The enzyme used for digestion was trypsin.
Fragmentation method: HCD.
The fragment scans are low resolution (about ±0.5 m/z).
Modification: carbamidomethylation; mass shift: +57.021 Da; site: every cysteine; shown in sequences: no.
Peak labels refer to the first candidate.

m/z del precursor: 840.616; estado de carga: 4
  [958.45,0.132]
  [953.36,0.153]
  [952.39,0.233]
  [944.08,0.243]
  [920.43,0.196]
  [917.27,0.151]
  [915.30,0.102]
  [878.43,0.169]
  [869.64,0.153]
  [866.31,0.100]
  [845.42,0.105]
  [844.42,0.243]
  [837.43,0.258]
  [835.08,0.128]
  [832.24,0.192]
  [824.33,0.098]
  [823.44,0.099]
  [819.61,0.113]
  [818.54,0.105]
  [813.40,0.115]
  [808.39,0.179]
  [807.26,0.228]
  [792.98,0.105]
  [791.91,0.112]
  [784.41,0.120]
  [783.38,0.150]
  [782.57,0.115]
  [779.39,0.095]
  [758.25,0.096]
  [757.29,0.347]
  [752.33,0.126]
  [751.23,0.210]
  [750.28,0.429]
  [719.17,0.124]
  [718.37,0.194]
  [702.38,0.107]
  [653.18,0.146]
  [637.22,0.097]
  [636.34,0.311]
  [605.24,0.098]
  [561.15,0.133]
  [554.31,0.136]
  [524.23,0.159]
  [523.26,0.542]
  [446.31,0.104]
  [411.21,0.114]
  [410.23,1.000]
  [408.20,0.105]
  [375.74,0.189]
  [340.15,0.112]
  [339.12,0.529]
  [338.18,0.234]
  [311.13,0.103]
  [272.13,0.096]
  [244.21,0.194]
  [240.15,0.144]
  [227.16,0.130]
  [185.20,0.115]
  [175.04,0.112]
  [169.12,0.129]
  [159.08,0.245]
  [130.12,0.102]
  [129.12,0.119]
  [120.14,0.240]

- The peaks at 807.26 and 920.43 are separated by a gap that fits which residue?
  Taking the difference yields 113.17, in agreement with leucine or isoleucine (L/I), residue mass 113.08.

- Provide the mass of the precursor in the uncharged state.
  From (m/z − 1.00728) × 4 we get 3358.435 Da.

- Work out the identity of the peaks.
  175.04 -> y(1), 338.18 -> y(2), 554.31 -> y(4), 653.18 -> y(5), 750.28 -> y(6), 837.43 -> y(7), 952.39 -> y(8), 272.13 -> b(2), 605.24 -> b(4), 807.26 -> b(6), 920.43 -> b(7), 244.21 -> a(2), 120.14 -> immonium F, 159.08 -> immonium W, 751.23 -> y(6) isotope, 953.36 -> y(8) isotope

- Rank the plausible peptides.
  DRWFSDLSDSSFDFKGEDSWDSPVTDYR (secure)

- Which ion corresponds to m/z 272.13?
  Peak m/z 272.13 -> b(2): the first 2 residues (DR), charge 1+.

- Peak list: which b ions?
  b2, b4, b6 and b7.

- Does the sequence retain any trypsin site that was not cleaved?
  Total missed: 2 (after R2 and K15).

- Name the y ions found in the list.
  y1, y2, y4, y5, y6, y7 and y8.